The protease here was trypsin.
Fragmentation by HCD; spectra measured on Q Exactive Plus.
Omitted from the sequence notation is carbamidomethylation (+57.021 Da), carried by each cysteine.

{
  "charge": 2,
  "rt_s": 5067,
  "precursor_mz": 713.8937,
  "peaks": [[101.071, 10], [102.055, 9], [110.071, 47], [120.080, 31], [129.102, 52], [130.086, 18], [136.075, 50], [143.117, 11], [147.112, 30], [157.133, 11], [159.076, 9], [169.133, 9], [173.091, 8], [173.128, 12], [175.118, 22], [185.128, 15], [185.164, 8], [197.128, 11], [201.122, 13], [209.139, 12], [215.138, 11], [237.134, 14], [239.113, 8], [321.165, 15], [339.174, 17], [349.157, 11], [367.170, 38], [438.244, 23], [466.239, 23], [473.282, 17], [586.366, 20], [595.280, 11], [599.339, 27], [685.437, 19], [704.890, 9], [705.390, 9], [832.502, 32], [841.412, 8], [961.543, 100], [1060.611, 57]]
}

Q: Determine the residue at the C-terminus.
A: Arginine, R.

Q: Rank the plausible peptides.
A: AGTHVEFVLGQIR
Confidence in the match: 99%

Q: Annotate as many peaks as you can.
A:
y8	961.54
y9	1060.61
imm(H)	110.07
b4	367.17
y7	832.50
imm(F)	120.08
y10++	599.34
b5	466.24
a5	438.24
y1	175.12
y5	586.37
y6	685.44
y4	473.28
a4	339.17
internal HV	237.13
internal HV-CO	209.14
b6	595.28
b4-H2O	349.16
a2	101.07
imm(E)	102.06
internal GT	159.08
p-H2O++ isotope	705.39
p-H2O++	704.89
b8	841.41
internal TH	239.11

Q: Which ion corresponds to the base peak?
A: m/z 961.543 is labelled y8, which refers to the last 8 residues (EFVLGQIR), charge 1+.

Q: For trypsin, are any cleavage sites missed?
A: None were missed.